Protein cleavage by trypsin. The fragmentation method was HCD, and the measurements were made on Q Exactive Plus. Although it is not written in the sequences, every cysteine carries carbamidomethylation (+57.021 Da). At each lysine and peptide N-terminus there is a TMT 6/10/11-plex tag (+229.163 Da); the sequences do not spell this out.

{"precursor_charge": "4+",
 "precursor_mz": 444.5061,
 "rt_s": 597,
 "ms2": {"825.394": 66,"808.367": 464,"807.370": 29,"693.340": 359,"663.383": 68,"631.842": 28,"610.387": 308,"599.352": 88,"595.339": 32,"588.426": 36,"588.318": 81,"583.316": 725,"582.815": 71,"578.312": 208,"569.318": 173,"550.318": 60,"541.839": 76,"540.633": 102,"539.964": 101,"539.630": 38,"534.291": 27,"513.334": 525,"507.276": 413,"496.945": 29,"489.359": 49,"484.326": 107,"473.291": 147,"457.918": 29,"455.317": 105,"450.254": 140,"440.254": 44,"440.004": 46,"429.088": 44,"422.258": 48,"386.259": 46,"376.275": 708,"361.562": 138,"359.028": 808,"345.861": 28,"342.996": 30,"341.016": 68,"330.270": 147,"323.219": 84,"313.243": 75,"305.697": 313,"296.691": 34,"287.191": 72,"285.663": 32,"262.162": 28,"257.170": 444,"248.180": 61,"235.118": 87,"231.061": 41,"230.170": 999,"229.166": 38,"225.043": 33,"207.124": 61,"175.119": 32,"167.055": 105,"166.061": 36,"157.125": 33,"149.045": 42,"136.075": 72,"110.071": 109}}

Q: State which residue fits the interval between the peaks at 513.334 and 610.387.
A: For a gap of 97.053, the match is proline (P), with residue mass 97.053.

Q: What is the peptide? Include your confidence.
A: GYGADDKPHK - 99%

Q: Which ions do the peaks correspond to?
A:
| m/z | ion |
|---|---|
| 230.170 | cleaved tag |
| 583.316 | b7^2 |
| 376.275 | y1 |
| 513.334 | y2 |
| 808.367 | b6 |
| 257.170 | y2^2 |
| 507.276 | b3 |
| 693.340 | b5 |
| 305.697 | y3^2 |
| 610.387 | y3 |
| 578.312 | b4 |
| 473.291 | internal-DK |
| 450.254 | b2 |
| 361.562 | y5^3 |
| 110.071 | immonium H |
| 484.326 | y4^2 |
| 455.317 | internal-KP |
| 599.352 | y6^2 |
| 235.118 | internal-PH |
| 323.219 | y4^3 |
| 588.318 | internal-DDK |
| 541.839 | y5^2 |
| 136.075 | immonium Y |
| 287.191 | b1 |
| 663.383 | y8^2 |
| 207.124 | internal-PH-28 |
| 550.318 | a4 |
| 422.258 | a2 |
| 440.004 | precursor-18^4 |
| 440.254 | precursor-17^4 |
| 231.061 | internal-DD |
| 496.945 | y9^3 |
| 631.842 | b8^2 |

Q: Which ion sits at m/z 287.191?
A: m/z 287.191 is labelled b1, which refers to the first residue (G), charge 1+.

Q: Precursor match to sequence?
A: From the calculated m/z, 444.5068, an error of -1.6 ppm follows.

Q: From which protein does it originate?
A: TeaA receptor TeaR (CTHT_0068370, G0SH19, Chaetomium thermophilum), residues 34 to 43.